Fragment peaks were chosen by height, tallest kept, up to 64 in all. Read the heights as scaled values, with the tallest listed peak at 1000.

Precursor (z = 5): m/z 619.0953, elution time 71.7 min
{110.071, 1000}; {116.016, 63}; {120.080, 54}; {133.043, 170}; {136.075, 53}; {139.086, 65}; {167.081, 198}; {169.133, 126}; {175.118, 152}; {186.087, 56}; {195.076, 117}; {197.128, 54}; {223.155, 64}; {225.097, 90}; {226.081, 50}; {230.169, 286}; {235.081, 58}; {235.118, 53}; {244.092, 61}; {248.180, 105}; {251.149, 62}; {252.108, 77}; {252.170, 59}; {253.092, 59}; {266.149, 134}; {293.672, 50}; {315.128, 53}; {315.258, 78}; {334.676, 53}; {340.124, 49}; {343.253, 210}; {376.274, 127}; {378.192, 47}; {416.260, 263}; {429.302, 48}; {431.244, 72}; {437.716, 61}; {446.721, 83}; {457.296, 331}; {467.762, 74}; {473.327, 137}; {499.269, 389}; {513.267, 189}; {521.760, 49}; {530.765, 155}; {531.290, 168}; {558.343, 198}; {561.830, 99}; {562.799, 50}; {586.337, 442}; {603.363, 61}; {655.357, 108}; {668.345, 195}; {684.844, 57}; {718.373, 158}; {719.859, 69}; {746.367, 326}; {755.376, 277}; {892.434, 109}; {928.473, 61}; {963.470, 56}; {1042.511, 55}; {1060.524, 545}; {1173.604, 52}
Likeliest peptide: (+229.16)-LNEC(+57.02)IS(+79.97)PVANEMNHLPAHSHDLQR
Conf.: secure
Could also be: none
Theoretical neutral mass: 3090.4368 Da; Error: +1.1 ppm; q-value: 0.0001; Neutral mass: 3090.440 Da
Ion assignments:
{110.071, 1000} [immonium H]; {116.016, 63} [unassigned]; {120.080, 54} [unassigned]; {133.043, 170} [immonium C(cam)]; {136.075, 53} [unassigned]; {139.086, 65} [unassigned]; {167.081, 198} [unassigned]; {169.133, 126} [int. PV-CO]; {175.118, 152} [y1]; {186.087, 56} [int. AN]; {195.076, 117} [unassigned]; {197.128, 54} [int. PV]; {223.155, 64} [int. HL-CO]; {225.097, 90} [int. HS]; {226.081, 50} [int. NE-H2O]; {230.169, 286} [intact tag]; {235.081, 58} [unassigned]; {235.118, 53} [unassigned]; {244.092, 61} [int. NE]; {248.180, 105} [unassigned]; {251.149, 62} [int. HL]; {252.108, 77} [int. NH]; {252.170, 59} [unassigned]; {253.092, 59} [int. HD]; {266.149, 134} [y4(2+)]; {293.672, 50} [unassigned]; {315.128, 53} [int. ANE]; {315.258, 78} [a1]; {334.676, 53} [y5(2+)]; {340.124, 49} [int. SHD]; {343.253, 210} [b1]; {376.274, 127} [unassigned]; {378.192, 47} [y6(2+)]; {416.260, 263} [y3]; {429.302, 48} [a2]; {431.244, 72} [unassigned]; {437.716, 61} [y7-H2O(2+)]; {446.721, 83} [y7(2+)]; {457.296, 331} [b2]; {467.762, 74} [unassigned]; {473.327, 137} [unassigned]; {499.269, 389} [unassigned]; {513.267, 189} [unassigned]; {521.760, 49} [y9-H2O(2+)]; {530.765, 155} [y9(2+)]; {531.290, 168} [y4]; {558.343, 198} [a3]; {561.830, 99} [unassigned]; {562.799, 50} [unassigned]; {586.337, 442} [b3]; {603.363, 61} [unassigned]; {655.357, 108} [unassigned]; {668.345, 195} [y5]; {684.844, 57} [unassigned]; {718.373, 158} [a4]; {719.859, 69} [unassigned]; {746.367, 326} [b4]; {755.376, 277} [y6]; {892.434, 109} [y7]; {928.473, 61} [b6-H3PO4]; {963.470, 56} [y8]; {1042.511, 55} [y9-H2O]; {1060.524, 545} [y9]; {1173.604, 52} [y10]

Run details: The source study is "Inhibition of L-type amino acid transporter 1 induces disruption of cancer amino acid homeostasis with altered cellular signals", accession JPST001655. The sample was taken from Homo sapiens. Experimental condition: material: biliary tract cancer cells; strain: KKU-100; time: 15 min; extract: Fe(III)-IMAC phosphopeptide enrichment. Enzyme used for proteolysis: trypsin. MS used: Q Exactive.